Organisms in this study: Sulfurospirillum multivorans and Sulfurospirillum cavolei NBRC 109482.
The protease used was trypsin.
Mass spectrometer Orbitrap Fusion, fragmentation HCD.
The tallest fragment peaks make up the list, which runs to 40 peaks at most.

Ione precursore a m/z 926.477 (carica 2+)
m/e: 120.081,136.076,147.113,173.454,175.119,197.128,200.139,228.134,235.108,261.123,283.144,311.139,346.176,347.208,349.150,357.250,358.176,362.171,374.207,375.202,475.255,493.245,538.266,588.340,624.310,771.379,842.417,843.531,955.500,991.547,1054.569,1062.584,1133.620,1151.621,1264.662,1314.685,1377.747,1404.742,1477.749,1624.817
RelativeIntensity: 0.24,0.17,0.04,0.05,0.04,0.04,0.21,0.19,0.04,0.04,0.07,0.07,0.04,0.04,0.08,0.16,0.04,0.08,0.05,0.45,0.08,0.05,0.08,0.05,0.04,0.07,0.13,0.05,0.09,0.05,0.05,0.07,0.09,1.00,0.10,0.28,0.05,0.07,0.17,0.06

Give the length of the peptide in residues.
The peptide has 15 residues.

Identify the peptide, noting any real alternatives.
NLFYYPVIAFSQYAR
P(correct): 0.99

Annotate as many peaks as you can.
y1 175.119
y5 624.310
y6 771.379
y7 842.417
y8 955.500
y9 1054.569
y10 1151.621
y11 1314.685
y12 1477.749
y13 1624.817
b2 228.134
b3 375.202
b4 538.266
y10-H2O 1133.620
b3-NH3 358.176
a2 200.139
a3 347.208
internal PV 197.128
internal FS 235.108
internal YP 261.123
internal FY-CO 283.144
internal FY 311.139
imm(F) 120.081
imm(Y) 136.076

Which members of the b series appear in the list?
b2, b3 and b4.